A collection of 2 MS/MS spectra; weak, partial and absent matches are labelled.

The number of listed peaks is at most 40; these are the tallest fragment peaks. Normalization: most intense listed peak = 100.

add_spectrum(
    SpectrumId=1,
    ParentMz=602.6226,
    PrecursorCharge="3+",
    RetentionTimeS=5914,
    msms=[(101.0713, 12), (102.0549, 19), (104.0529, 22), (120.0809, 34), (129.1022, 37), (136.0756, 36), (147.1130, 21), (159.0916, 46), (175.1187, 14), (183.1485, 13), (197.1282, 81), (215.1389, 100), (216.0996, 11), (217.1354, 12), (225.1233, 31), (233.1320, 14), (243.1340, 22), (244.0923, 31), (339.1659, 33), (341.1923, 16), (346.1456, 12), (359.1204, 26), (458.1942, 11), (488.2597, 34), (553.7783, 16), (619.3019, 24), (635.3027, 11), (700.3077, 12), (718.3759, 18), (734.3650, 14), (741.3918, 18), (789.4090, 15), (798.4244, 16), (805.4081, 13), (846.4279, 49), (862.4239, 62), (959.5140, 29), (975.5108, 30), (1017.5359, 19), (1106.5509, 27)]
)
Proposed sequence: ELNEDVM(+15.99)LGAVMFGHK
Probability: 65%
Competing matches: ELNEDVMLGAVM(+15.99)FGHK (confidence 35%)
These differ only in where the modification sits.
Peak assignments under the best match: a1 = 102.0549; M immonium = 104.0529; F immonium = 120.0809; y1-H2O = 129.1022; y1 = 147.1130; a2 = 215.1389; internal-NE-CO = 216.0996; b2-H2O = 225.1233; b2 = 243.1340; internal-NE = 244.0923; b3-H2O = 339.1659; y3 = 341.1923; internal-NED = 359.1204; y4 = 488.2597; y10^2+ = 553.7783; y5 = 619.3019; b6 = 700.3077; y6 = 718.3759; y7 = 789.4090; y8 = 846.4279; y9 = 959.5140; y10 = 1106.5509

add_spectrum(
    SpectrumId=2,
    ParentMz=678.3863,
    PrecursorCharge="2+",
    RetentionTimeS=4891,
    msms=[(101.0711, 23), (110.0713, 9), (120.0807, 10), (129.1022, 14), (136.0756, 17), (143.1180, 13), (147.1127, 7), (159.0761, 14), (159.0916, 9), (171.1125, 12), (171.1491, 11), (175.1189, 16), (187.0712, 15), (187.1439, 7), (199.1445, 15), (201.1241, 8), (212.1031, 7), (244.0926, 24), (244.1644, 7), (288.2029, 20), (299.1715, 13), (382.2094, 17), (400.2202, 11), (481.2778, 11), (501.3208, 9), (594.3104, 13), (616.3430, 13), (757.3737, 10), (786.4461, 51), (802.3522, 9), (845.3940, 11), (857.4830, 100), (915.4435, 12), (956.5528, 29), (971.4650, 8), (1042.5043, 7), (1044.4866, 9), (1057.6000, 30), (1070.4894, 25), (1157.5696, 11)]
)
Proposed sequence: VAQTVAGLDVNIR
Probability: 50%
Competing matches: VAQTVAGIDVNIR (confidence 50%)
Leucine and isoleucine cannot be told apart here.
Peak assignments under the best match: Q immonium = 101.0711; a2 = 143.1180; b2 = 171.1125; y1 = 175.1189; internal-TV = 201.1241; y2 = 288.2029; b3 = 299.1715; b4-H2O = 382.2094; b4 = 400.2202; b5-H2O = 481.2778; y5 = 616.3430; y7 = 786.4461; y8 = 857.4830; y9 = 956.5528; y10 = 1057.6000

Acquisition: Proteolytic enzyme: trypsin. Mass spectrometer: Orbitrap Exploris 480. Fragmentation method: HCD.